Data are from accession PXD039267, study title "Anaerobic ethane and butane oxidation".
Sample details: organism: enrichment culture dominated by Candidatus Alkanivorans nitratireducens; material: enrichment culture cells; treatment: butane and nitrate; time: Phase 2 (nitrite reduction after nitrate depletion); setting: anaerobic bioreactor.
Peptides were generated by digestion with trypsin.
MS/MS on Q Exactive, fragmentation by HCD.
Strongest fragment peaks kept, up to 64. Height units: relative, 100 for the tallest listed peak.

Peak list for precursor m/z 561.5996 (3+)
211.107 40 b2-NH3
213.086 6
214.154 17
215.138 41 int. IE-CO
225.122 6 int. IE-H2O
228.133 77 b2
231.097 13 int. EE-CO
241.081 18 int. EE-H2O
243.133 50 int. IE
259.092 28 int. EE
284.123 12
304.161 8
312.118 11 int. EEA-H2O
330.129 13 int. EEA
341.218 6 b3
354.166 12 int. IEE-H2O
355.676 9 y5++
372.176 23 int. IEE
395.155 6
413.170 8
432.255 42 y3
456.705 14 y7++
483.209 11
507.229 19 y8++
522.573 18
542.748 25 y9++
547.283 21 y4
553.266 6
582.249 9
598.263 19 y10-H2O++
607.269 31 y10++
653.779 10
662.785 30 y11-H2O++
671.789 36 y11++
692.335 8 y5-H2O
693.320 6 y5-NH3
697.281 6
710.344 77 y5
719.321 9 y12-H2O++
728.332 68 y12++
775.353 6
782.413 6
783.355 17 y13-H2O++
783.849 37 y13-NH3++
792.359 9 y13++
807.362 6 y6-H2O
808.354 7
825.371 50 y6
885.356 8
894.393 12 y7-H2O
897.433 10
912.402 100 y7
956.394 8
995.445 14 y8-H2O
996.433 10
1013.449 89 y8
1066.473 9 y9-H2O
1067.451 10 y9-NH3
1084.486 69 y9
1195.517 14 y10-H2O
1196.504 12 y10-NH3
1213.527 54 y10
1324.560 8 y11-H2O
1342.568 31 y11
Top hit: VQIEEATSDYDREK (high, 99%)
Molecular formula: C70H111N19O29; Theoretical neutral mass: 1681.7795 Da; Error: -1.5 ppm; Intensity explained: 88%; Backbone bonds with an ion: 11 of 13; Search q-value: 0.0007; Order taken from the database: R12-K14